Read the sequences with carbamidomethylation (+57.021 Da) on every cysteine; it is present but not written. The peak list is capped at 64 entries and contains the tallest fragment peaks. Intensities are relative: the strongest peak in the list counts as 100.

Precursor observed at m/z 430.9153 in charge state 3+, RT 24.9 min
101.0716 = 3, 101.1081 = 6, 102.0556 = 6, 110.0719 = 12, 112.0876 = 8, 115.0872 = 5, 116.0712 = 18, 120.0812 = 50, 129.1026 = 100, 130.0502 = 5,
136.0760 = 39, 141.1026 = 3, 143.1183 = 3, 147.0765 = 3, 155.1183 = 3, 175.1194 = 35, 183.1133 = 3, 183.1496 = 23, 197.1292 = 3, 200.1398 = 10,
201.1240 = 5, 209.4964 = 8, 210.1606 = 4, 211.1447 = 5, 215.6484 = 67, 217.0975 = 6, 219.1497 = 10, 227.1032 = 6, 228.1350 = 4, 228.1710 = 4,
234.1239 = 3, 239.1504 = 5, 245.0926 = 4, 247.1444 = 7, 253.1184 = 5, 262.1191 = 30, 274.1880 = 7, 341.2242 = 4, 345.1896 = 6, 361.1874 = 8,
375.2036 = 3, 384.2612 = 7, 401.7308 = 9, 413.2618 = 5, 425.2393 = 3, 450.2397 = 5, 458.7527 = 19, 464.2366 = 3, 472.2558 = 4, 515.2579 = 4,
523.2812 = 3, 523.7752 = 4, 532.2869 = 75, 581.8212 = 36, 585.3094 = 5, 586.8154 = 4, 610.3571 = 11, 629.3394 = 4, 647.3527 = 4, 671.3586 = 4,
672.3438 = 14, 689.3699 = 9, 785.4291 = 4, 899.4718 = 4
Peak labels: 175.1194 = y1 +R; 215.6484 = y3^2 +VR; 689.3699 = y6 +SGD; 345.1896 = y6^2; 401.7308 = y7^2 +I; 458.7527 = y8^2 +N; 532.2869 = y9^2 +F; 581.8212 = y10^2 +V; 228.1710 = b2 +KV; 413.2618 = y3-NH3; 585.3094 = y5-NH3; 671.3586 = y6-H2O; 672.3438 = y6-NH3; 785.4291 = y7-NH3; 899.4718 = y8-NH3; 450.2397 = y8-NH3^2; 523.2812 = y9-H2O^2; 523.7752 = y9-NH3^2; 210.1606 = b2-H2O; 211.1447 = b2-NH3; 472.2558 = b4-NH3; 101.1081 = a1; 425.2393 = precursor-NH3^3; 183.1133 = int(IS-H2O); 200.1398 = int(NI-CO); 201.1240 = int(IS); 219.1497 = int(VF-CO); 228.1350 = int(NI); 234.1239 = int(FN-CO); 247.1444 = int(VF); 262.1191 = int(FN); 361.1874 = int(VFN); 375.2036 = int(FNI); 112.0876 = Imm-R-NH3; 120.0812 = Imm-F
Best candidate: KVFNISGDVRR, almost certain, 99%
Mods: none
Theoretical neutral mass: 1289.7204 Da
Bond coverage: 7 of 10
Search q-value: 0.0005
Measured neutral mass: 1289.724 Da
Termini: one end was not made by the enzyme

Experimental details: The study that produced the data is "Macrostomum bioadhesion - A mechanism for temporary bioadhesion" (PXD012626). The sample comes from Macrostomum lignano. The sample: strain: DV1; material: tail tissue; extract: deglycosylated. Protease used: Lys-N. Instrument: Q Exactive, HCD.